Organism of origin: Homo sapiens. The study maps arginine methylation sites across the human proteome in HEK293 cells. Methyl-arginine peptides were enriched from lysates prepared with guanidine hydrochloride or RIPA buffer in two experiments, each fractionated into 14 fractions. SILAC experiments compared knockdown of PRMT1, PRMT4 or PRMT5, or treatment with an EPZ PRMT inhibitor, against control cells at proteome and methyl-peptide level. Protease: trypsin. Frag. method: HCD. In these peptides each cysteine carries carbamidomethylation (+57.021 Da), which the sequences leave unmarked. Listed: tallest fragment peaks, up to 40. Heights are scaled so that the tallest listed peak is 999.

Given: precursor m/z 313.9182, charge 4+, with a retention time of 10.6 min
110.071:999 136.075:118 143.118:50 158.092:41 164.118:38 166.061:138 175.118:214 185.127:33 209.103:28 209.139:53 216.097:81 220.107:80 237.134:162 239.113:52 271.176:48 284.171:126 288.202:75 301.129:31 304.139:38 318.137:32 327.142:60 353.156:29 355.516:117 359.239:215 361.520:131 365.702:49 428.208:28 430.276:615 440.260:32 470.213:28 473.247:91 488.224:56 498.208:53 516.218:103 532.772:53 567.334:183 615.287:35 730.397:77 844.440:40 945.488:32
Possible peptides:
* AVHTNYHAALR | 0.99
Modifications: none | Chemical formula: C55H85N19O15 | Precursor error: -2.8 ppm | Source protein: 4'-phosphopantetheine phosphatase (PANK4, Q9NVE7) | Residues: 729-739 | Protein's organism: Homo sapiens | Neutral mass: 1251.644 Da | Order not fixed by the main ion series: A1-V2
Fragment assignments: {"175.118": "y1+", "288.202": "y2+", "359.239": "y3+", "430.276": "y4+", "567.334": "y5+", "284.171": "y5++", "730.397": "y6+", "365.702": "y6++", "844.440": "y7+", "945.488": "y8+", "473.247": "y8++", "361.520": "y9+++", "158.092": "y1-NH3+", "271.176": "y2-NH3+", "532.772": "y9-H2O++", "143.118": "a2+", "185.127": "int. AL", "209.103": "int. HA", "209.139": "int. VH-CO", "216.097": "int. TN", "237.134": "int. VH", "239.113": "int. HT", "301.129": "int. YH", "353.156": "int. HTN", "516.218": "int. HTNY", "110.071": "Imm-H", "136.075": "Imm-Y"}